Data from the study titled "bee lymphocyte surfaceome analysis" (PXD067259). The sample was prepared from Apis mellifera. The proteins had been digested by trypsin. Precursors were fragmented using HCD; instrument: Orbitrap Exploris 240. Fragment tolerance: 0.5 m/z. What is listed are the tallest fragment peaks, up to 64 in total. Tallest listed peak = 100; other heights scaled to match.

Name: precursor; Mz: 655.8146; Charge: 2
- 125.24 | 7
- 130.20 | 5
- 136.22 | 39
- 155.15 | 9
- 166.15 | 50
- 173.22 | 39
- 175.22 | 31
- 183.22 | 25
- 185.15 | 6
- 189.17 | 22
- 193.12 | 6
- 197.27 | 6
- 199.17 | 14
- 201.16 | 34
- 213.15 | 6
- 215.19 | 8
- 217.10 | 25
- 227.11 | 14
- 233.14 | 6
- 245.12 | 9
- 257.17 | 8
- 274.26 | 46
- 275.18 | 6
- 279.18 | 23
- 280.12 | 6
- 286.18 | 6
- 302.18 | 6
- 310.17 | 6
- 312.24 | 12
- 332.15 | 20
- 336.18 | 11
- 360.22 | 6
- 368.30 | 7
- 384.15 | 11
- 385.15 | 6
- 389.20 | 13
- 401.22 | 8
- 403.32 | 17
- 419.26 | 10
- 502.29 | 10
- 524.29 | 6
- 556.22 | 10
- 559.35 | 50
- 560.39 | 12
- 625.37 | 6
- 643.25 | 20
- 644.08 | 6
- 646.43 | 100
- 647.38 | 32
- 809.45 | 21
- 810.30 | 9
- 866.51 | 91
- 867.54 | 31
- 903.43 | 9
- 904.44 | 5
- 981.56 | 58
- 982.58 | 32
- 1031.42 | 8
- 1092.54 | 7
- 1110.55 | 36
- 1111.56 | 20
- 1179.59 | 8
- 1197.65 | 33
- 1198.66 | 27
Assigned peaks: 646.43 [y6]; 866.51 [y8]; 981.56 [y9]; 559.35 [y5]; 274.26 [y2]; 173.22 [a2]; 136.22 [imm(Y)]; 1110.55 [y10]; 201.16 [b2]; 1197.65 [y11]; 982.58 [y9 isotope]; 175.22 [y1]; 867.54 [y8 isotope]; 1198.66 [y11 isotope]; 183.22 [b2-H2O]; 809.45 [y7 or b8]; 1111.56 [y10 isotope]; 403.32 [y3]; 312.24 [b3-H2O]; 560.39 [y5 isotope]; 502.29 [b5 or y4]; 257.17 [y2-NH3]; 1179.59 [y11-H2O]; 1092.54 [y10-H2O]; 302.18 [a3]
Top candidate: LSEDGYSGVEVR - high
Protein match: 40S ribosomal protein S3 (551330, A0A7M7TFN6) | Position in protein: 30-41 | Species: Apis mellifera | Peptide ends: one end was not made by the enzyme